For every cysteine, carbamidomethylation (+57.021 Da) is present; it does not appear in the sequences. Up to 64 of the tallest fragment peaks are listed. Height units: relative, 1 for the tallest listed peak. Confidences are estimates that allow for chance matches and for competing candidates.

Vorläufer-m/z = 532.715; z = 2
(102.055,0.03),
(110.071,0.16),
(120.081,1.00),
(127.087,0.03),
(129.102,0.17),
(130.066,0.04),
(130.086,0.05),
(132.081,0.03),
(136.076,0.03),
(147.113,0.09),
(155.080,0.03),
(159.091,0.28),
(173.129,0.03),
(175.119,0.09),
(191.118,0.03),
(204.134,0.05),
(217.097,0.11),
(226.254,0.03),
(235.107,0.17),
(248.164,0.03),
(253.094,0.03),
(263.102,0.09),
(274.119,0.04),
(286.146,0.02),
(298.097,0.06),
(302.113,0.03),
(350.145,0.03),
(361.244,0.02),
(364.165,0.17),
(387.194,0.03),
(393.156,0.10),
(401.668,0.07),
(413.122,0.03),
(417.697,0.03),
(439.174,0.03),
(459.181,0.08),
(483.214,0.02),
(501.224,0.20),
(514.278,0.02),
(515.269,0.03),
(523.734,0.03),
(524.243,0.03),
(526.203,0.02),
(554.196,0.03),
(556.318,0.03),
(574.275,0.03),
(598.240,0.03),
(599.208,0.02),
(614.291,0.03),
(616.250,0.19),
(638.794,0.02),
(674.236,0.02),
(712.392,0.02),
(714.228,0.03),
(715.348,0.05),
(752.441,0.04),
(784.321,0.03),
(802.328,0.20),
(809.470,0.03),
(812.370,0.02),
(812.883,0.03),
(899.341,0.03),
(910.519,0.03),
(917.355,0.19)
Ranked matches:
  FDWDHCGK 0.99
Modifications: only the fixed ones
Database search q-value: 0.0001
Precursor neutral mass: 1063.415 Da
Identified fragments:
Imm-H 110.07
Imm-F 120.08
y1-H2O+ 129.10
y1-NH3+ 130.09
y1+ 147.11
Imm-W 159.09
y2+ 204.13
a2+ 235.11
DH internal 253.09
b2+ 263.10
DW-CO internal 274.12
HC internal 298.10
DW internal 302.11
y3+ 364.17
y6-NH3++ 393.16
y6++ 401.67
DHC internal 413.12
WDH internal 439.17
y7++ 459.18
y4-H2O+ 483.21
y4+ 501.22
DWDH internal 554.20
y5-H2O+ 598.24
y5+ 616.25
y6-H2O+ 784.32
y6+ 802.33
y7-H2O+ 899.34
y7+ 917.36

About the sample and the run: The peptides result from digestion with trypsin. Instrument = Orbitrap Exploris 480.